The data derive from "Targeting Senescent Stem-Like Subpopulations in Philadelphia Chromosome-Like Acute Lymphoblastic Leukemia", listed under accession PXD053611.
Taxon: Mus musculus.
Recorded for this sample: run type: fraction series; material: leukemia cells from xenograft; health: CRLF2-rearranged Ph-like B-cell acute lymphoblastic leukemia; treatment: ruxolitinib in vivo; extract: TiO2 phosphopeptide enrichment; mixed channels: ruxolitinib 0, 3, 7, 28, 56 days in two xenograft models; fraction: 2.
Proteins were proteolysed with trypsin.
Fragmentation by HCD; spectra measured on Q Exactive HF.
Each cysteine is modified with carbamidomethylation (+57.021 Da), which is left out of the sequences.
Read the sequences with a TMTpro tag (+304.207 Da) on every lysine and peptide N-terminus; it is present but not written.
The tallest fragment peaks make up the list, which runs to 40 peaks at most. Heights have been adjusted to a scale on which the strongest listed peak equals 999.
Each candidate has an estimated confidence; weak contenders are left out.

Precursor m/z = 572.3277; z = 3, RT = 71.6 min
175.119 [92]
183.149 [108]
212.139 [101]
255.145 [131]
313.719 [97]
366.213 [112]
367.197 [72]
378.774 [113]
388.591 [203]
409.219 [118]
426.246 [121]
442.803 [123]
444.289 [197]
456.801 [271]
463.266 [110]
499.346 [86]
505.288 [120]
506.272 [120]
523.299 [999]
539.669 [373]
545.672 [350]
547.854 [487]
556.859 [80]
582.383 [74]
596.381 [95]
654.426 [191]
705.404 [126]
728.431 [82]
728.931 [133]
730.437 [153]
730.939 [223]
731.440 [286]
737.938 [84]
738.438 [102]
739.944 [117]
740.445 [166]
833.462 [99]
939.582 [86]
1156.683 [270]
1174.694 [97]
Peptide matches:
  RPILQLS[Phospho]PPGPR, 0.99
Modifications: phosphorylation on S7 | Formula: C68[13C]7H129N20[15N]2O21P | Intensity explained: 50% | From protein: Formin-binding protein 4 (Fnbp4, Q6ZQ03) | Neutral mass: 1713.961 Da | Order taken from the database: R1-Q5, L6-S7, P9-P11
Fragment annotation:
y1: 175.119
y2-NH3: 255.145
y4-NH3: 409.219
y4: 426.246
b5++: 456.801
y5-NH3: 506.272
y5: 523.299
precursor-H3PO4+++: 539.669
b7-H3PO4++: 547.854
b8-H3PO4++: 596.381
b3-NH3: 654.426
y7-H3PO4: 705.404
y8-H3PO4: 833.462
y11-H3PO4: 1156.683